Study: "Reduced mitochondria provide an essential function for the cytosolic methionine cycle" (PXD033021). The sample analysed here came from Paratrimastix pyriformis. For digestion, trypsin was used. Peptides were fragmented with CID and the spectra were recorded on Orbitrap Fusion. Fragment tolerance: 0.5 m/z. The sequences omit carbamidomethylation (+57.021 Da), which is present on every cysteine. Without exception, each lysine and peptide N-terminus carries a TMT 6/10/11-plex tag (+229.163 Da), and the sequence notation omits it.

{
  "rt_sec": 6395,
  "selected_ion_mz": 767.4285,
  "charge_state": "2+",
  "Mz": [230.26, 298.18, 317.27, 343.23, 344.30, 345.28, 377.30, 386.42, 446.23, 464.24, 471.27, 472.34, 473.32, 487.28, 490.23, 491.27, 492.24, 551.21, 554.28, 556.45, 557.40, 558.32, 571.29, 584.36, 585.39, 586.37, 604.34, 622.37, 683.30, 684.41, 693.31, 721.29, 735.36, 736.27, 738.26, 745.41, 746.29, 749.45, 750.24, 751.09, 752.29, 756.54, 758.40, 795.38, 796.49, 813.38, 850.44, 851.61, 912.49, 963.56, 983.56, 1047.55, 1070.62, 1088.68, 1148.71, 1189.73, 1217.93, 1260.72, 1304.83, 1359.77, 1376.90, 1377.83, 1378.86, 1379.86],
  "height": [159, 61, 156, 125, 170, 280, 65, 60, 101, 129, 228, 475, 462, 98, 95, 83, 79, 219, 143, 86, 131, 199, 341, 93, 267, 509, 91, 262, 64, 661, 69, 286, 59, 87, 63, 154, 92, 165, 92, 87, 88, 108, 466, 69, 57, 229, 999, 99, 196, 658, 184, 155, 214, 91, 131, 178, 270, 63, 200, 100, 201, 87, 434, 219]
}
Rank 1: SFSAVEIPEAVR
Assignment confidence: 99%
Elemental formula: C66[13C]4H113N16[15N]O21
Precursor error: +1.5 ppm
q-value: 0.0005
Measured neutral mass: 1532.842 Da
Termini: one end was not made by the enzyme
Order taken from the database: P8-E9
Interpreted peaks: 317.27 -> b1; 345.28 -> y3; 446.23 -> b2-H2O; 464.24 -> b2; 551.21 -> b3; 554.28 -> y5-NH3; 571.29 -> y5; 604.34 -> b4-H2O; 622.37 -> b4; 684.41 -> y6; 693.31 -> a5; 721.29 -> b5; 758.40 -> parent-H2O(2+); 795.38 -> y7-H2O; 813.38 -> y7; 850.44 -> b6; 851.61 -> b6 iso1; 912.49 -> y8; 963.56 -> b7; 983.56 -> y9; 1070.62 -> y10; 1189.73 -> b9; 1260.72 -> b10; 1359.77 -> b11